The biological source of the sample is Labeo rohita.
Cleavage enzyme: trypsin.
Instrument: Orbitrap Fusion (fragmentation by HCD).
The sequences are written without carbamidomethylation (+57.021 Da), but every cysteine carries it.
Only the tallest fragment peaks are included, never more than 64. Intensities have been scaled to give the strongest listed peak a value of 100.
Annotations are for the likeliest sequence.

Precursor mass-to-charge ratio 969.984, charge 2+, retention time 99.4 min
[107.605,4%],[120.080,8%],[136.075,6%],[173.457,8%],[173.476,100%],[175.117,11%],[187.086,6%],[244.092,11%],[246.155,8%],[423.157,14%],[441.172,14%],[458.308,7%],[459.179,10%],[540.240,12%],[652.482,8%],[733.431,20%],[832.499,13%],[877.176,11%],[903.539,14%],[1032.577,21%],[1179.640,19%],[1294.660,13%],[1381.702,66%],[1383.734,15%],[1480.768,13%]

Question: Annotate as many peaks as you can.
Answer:
y1 +R	175.12
y2 +A	246.16
y4 +LV	458.31
y6 +FQ	733.43
y7 +V	832.50
y8 +A	903.54
y9 +E	1032.58
y10 +F	1179.64
y11 +D	1294.66
y12 +S	1381.70
y13 +V	1480.77
b2 +EN	244.09
b4 +NT	459.18
b4-H2O	441.17
b5-H2O	540.24
immonium F	120.08

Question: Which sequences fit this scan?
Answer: ENNTVSDFEAVFQLVAR (0.99)